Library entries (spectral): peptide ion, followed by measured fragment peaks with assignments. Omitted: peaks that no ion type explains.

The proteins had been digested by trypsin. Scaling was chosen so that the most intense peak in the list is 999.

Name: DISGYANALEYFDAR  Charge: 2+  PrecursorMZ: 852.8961
MZ 120.081; intensity 311; id immonium F
MZ 136.076; intensity 431; id immonium Y
MZ 201.123; intensity 564; id a2
MZ 229.118; intensity 293; id b2
MZ 246.156; intensity 579; id y2
MZ 308.126; intensity 263; id internal-SGY
MZ 671.319; intensity 327; id y5
MZ 800.359; intensity 999; id y6
MZ 913.438; intensity 337; id y7
MZ 1098.532; intensity 443; id y9
MZ 1169.554; intensity 811; id y10
Probability correct: 0.99

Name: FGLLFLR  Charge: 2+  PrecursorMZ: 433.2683
MZ 86.096; intensity 734; id immonium L/I
MZ 120.081; intensity 999; id immonium F
MZ 175.118; intensity 56; id y1
MZ 177.102; intensity 55; id a2
MZ 205.097; intensity 163; id b2
MZ 435.270; intensity 123; id y3
MZ 548.352; intensity 239; id y4
MZ 718.461; intensity 116; id y6
Probability correct: 0.99

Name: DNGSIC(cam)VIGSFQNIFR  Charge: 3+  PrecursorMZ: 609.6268
MZ 86.099; intensity 882; id immonium L/I
MZ 175.120; intensity 405; id y1
MZ 230.076; intensity 440; id b2
MZ 322.189; intensity 907; id y2
MZ 430.209; intensity 338; id internal-C(cam)VIG
MZ 435.265; intensity 337; id y3
MZ 469.194; intensity 489; id b5-18
MZ 541.288; intensity 373; id y9^2
MZ 549.311; intensity 949; id y4
MZ 660.336; intensity 404; id y5-17
MZ 677.362; intensity 999; id y5
MZ 728.308; intensity 834; id b7-18
MZ 746.304; intensity 356; id b7
MZ 824.425; intensity 901; id y6
MZ 894.444; intensity 337; id y7-17
MZ 911.479; intensity 606; id y7
MZ 950.484; intensity 540; id y8-18
MZ 968.503; intensity 895; id y8
MZ 1063.557; intensity 678; id y9-18
MZ 1081.582; intensity 807; id y9
Probability correct: 0.99

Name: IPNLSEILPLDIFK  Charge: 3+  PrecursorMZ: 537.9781
MZ 183.150; intensity 59; id a2
MZ 211.146; intensity 59; id b2
MZ 212.102; intensity 96; id internal-PN
MZ 229.118; intensity 27; id internal-LD
MZ 294.181; intensity 108; id y2
MZ 325.186; intensity 143; id b3
MZ 326.170; intensity 378; id internal-PLD
MZ 407.261; intensity 65; id y3
MZ 410.273; intensity 26; id a4
MZ 412.217; intensity 41; id internal-PNLS
MZ 438.272; intensity 58; id b4
MZ 507.288; intensity 42; id b5-18
MZ 522.291; intensity 158; id y4
MZ 541.263; intensity 134; id internal-PNLSE
MZ 586.320; intensity 87; id internal-PLDIF
MZ 626.347; intensity 78; id a6
MZ 635.374; intensity 131; id y5
MZ 636.339; intensity 64; id b6-18
MZ 654.341; intensity 748; id b6
MZ 732.426; intensity 340; id y6
MZ 739.433; intensity 139; id a7
MZ 749.414; intensity 44; id b7-18
MZ 750.398; intensity 93; id b7-17
MZ 767.427; intensity 999; id b7
MZ 845.513; intensity 38; id y7
MZ 880.512; intensity 93; id b8
Probability correct: 0.99

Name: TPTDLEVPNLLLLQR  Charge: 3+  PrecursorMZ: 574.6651
MZ 158.092; intensity 12; id y1-17
MZ 171.113; intensity 29; id a2
MZ 175.119; intensity 180; id y1
MZ 184.108; intensity 58; id internal-PN-28
MZ 199.108; intensity 47; id b2
MZ 199.180; intensity 112; id internal-LL-28
MZ 212.103; intensity 355; id internal-PN
MZ 227.175; intensity 70; id internal-LL
MZ 242.148; intensity 22; id internal-LQ
MZ 243.133; intensity 15; id internal-LE
MZ 286.150; intensity 102; id y2-17
MZ 296.123; intensity 16; id internal-PTD-18
MZ 303.177; intensity 115; id y2
MZ 314.134; intensity 134; id internal-PTD
MZ 325.186; intensity 111; id internal-PNL
MZ 358.163; intensity 16; id internal-DLE
MZ 399.231; intensity 56; id y3-17
MZ 415.181; intensity 73; id b4
MZ 416.262; intensity 451; id y3
MZ 427.221; intensity 29; id internal-PTDL
MZ 438.271; intensity 20; id internal-PNLL
MZ 500.272; intensity 15; id a5
MZ 510.253; intensity 47; id b5-18
MZ 512.324; intensity 19; id y4-17
MZ 528.268; intensity 91; id b5
MZ 529.346; intensity 999; id y4
MZ 556.261; intensity 95; id internal-PTDLE
MZ 625.405; intensity 21; id y5-17
MZ 629.316; intensity 19; id a6
MZ 639.300; intensity 65; id b6-18
MZ 642.430; intensity 558; id y5
MZ 655.330; intensity 92; id internal-PTDLEV
MZ 657.311; intensity 240; id b6
MZ 728.384; intensity 68; id a7
MZ 738.366; intensity 147; id b7-18
MZ 755.516; intensity 201; id y6
MZ 756.379; intensity 442; id b7
MZ 869.555; intensity 165; id y7
MZ 966.615; intensity 82; id y8
MZ 967.460; intensity 153; id b9
MZ 1080.555; intensity 63; id b10
Probability correct: 0.95